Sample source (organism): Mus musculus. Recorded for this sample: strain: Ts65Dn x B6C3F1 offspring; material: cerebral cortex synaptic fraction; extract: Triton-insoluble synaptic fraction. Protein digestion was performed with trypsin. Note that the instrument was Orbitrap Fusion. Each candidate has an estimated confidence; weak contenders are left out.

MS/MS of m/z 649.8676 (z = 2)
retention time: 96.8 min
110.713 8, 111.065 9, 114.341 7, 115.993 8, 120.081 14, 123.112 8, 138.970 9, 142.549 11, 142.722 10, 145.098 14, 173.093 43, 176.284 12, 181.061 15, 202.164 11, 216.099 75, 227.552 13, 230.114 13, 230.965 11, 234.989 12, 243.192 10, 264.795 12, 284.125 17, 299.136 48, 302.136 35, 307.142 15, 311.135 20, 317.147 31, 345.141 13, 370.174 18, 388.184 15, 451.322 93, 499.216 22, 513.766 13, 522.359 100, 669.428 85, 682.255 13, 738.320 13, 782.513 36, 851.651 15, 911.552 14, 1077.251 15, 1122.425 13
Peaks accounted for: 522.359: y2, 451.322: y1, 669.428: y3, 216.099: b2, 299.136: b3-H2O, 173.093: TA internal, 782.513: y4, 302.136: TAE internal, 317.147: b3, 499.216: b5-H2O, 370.174: b4-H2O, 284.125: TAE-H2O internal, 388.184: b4, 911.552: y5, 120.081: immonium F, 145.098: TA-CO internal, 230.114: QT internal
Putative peptide: SQTAELFAK(tmtpro)
Reliability: firm
Also possible: none found
Modifications: a TMTpro tag on K9 | Molecular formula: C52[13C]7H96N12[15N]2O18 | Theoretical neutral mass: 1297.7203 Da | Intensity explained: 69% | Cleavages seen: 7 of 8 | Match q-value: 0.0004 | Protein match: DnaJ heat shock protein family (Hsp40) member C13 (Dnajc13, D4AFX7) | Protein positions: 1878-1886 | Precursor neutral mass: 1297.721 Da